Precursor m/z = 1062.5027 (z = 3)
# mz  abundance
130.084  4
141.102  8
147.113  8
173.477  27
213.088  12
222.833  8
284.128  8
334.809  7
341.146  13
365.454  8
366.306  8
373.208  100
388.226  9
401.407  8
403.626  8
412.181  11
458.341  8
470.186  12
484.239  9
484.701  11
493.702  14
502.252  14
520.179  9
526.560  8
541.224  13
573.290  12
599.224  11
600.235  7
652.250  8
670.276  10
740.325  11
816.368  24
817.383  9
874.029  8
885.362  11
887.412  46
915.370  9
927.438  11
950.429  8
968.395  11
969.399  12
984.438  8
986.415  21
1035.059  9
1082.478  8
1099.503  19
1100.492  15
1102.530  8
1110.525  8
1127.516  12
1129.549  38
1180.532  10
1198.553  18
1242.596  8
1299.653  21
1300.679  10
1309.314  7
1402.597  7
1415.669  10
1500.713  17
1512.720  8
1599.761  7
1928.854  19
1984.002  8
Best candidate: APDQEETNTLVANTSNSNGLK[GG]ADQAEPEK - high, 99%
Mods: a diglycine remnant of ubiquitin on K21
Precursor error: +3.3 ppm
Matched intensity: 59%
Backbone bonds with an ion: 17 of 28
Source protein: Proton-coupled zinc antiporter SLC30A1 (Slc30a1, Q60738)
Order taken from the database: A1-D3, T7-N8, A12-N16, S17-N18, G19-L20, D23-Q24, P27-E28
Peak labels: 141.10 -> a(2)+ | 147.11 -> y(1)+ | 213.09 -> int. PD | 284.13 -> b(3)+ | 341.15 -> int. PDQ | 373.21 -> y(3)+ | 412.18 -> b(4)+ | 470.19 -> int. PDQE | 484.24 -> y(4)-H2O+ | 502.25 -> y(4)+ | 541.22 -> b(5)+ | 573.29 -> y(5)+ | 652.25 -> b(6)-H2O+ | 670.28 -> b(6)+ | 816.37 -> y(7)+ | 885.36 -> b(8)+ | 887.41 -> y(8)+ | 950.43 -> y(17)-NH3++ | 968.40 -> b(9)-H2O+ | 969.40 -> b(9)-NH3+ | 986.42 -> b(9)+ | 1082.48 -> b(10)-NH3+ | 1099.50 -> b(10)+ | 1129.55 -> y(9)+ | 1180.53 -> b(11)-H2O+ | 1198.55 -> b(11)+ | 1299.65 -> y(11)+ | 1500.71 -> y(13)+

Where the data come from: Biological source: Mus musculus. Sample details: material: liver tissue; health: hepatocellular carcinoma. The peptides result from digestion with trypsin. The peptide ions were fragmented by HCD; the mass spectrometer was Orbitrap Fusion.